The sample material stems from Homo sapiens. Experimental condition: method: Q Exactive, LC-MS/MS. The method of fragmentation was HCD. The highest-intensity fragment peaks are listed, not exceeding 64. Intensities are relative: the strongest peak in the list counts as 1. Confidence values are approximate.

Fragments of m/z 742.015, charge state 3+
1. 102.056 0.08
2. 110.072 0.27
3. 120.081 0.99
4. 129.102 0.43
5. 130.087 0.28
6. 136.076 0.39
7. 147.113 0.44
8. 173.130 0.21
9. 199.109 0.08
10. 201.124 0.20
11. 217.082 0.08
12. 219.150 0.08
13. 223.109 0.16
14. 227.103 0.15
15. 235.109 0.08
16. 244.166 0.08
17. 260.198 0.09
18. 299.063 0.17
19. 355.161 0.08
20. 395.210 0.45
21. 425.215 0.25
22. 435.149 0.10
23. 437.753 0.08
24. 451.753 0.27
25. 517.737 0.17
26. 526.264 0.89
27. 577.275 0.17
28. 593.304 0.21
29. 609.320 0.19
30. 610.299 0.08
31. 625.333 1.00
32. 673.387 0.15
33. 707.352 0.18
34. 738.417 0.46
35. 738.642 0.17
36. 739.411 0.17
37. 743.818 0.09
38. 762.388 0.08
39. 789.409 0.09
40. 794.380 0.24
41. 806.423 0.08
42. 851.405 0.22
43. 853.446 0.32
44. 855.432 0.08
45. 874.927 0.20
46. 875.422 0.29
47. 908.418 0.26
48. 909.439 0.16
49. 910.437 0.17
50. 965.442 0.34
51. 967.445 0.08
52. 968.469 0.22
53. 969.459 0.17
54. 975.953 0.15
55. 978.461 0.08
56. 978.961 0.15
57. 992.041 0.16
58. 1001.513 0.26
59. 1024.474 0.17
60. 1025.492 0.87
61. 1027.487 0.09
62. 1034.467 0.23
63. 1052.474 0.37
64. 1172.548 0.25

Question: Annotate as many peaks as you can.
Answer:
| m/z | ion |
|---|---|
| 120.08 | immonium F |
| 136.08 | immonium Y |
| 173.13 | internal-VT-CO |
| 201.12 | internal-VT |
| 223.11 | a2 |
| 235.11 | internal-SF |
| 425.22 | y3 |
| 435.15 | internal-FGDN[Deamidated] |
| 517.74 | b12-H2O²⁺ |
| 526.26 | y4 |
| 593.30 | b5 |
| 625.33 | y5 |
| 707.35 | b7 |
| 738.42 | y6 |
| 743.82 | b16²⁺ |
| 794.38 | b8 |
| 851.41 | b9 |
| 853.45 | y7 |
| 908.42 | b10 |
| 965.44 | b11 |
| 968.47 | y8 |
| 969.46 | b20-H2O²⁺ |
| 978.46 | b20²⁺ |
| 978.96 | y20-NH3²⁺ |
| 1025.49 | y9 |
| 1034.47 | b12-H2O |
| 1052.47 | b12 |
| 1172.55 | y10 |

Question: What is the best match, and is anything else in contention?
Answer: SYRSVGGSGGGSFGDN[Deamidated]LVTRSY
Probability correct: 99%
Not ruled out: none found

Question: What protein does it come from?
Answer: Prelamin-A/C (LMNA, P02545), residues 625 to 646.

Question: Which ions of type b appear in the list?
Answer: b5, b7, b8, b9, b10, b11, b12, b16 and b20.